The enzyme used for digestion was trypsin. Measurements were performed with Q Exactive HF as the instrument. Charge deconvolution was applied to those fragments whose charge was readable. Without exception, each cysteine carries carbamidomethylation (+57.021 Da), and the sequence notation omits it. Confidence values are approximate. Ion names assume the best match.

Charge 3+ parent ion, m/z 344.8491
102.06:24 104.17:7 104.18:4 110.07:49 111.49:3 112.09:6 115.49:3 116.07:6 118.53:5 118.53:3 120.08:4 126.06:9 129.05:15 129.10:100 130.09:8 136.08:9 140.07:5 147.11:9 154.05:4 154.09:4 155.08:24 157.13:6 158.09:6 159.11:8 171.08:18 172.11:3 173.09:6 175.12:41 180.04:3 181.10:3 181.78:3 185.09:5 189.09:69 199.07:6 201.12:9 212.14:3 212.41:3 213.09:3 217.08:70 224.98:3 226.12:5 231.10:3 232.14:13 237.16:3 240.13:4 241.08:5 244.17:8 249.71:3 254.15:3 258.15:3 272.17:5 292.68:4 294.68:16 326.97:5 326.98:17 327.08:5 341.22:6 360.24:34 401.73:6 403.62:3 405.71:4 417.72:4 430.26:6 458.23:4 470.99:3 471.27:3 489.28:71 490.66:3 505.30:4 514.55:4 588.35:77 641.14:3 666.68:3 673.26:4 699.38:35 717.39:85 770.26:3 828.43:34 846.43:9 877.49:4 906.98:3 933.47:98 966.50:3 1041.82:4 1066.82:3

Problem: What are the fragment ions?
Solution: y1 at 175.12 | y2 at 232.14 | y3 at 360.24 | y4 at 489.28 | y5 at 588.35 | y5++ at 294.68 | y6 at 717.39 | y7 at 846.43 | y8 at 933.47 | y1-NH3 at 158.09 | y3-NH3++ at 172.11 | y4-H2O at 471.27 | y6-H2O at 699.38 | y7-H2O at 828.43 | y8-H2O++ at 458.23 | a2 at 159.11 | internal SE-CO at 189.09 | internal SE-H2O at 199.07 | internal SE at 217.08 | internal EK-H2O at 240.13 | internal EK at 258.15 | immonium E at 102.06 | immonium R-NH3 at 112.09

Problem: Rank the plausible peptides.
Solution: VSEEVEKGR (prob. 99%)